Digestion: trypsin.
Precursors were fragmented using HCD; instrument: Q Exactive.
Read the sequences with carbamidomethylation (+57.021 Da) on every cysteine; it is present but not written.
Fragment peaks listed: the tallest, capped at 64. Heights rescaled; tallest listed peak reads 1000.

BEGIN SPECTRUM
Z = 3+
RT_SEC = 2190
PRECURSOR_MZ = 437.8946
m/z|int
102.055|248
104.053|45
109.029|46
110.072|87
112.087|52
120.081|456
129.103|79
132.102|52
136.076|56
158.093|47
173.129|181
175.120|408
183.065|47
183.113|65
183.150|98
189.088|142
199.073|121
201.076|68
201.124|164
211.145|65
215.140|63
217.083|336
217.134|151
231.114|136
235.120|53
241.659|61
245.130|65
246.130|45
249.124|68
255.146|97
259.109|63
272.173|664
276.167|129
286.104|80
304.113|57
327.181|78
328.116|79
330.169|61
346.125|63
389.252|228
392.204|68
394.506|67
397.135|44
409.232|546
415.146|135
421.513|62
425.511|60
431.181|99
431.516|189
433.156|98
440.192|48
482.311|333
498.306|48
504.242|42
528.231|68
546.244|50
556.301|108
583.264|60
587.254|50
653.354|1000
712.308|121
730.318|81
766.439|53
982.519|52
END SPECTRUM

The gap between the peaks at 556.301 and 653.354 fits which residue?
The residue mass of proline (P) is 97.053, which matches the gap of 97.053.

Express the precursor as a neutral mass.
(m/z − 1.00728) × 3 = 1310.662 Da.

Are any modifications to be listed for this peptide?
No modifications to list.

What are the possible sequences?
ISESEIPFPHR
Assignment confidence: 0.98

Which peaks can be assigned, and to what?
102.06  imm. E
110.07  imm. H
112.09  imm. R-NH3
120.08  imm. F
158.09  y1-NH3
173.13  a2
175.12  y1
183.11  b2-H2O
183.15  int IP-CO
189.09  int SE-CO
199.07  int SE-H2O
201.12  b2
211.15  int IP
217.08  int SE
217.13  int PF-CO
235.12  int PH
245.13  int PF
286.10  int SES-H2O
304.11  int SES
327.18  y5^2+
328.12  int ESE-H2O
330.17  b3
346.13  int ESE
392.20  y3-NH3
409.23  y3
433.16  int SESE
528.23  b5-H2O
546.24  b5
556.30  y4
653.35  y5
766.44  y6
982.52  y8

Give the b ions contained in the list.
b2, b3 and b5.

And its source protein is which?
Monolignol oxidoreductase AtBBE-like 15 (MEE23, O64743, Arabidopsis thaliana), residues 420 to 430 (shared; other genes: 11).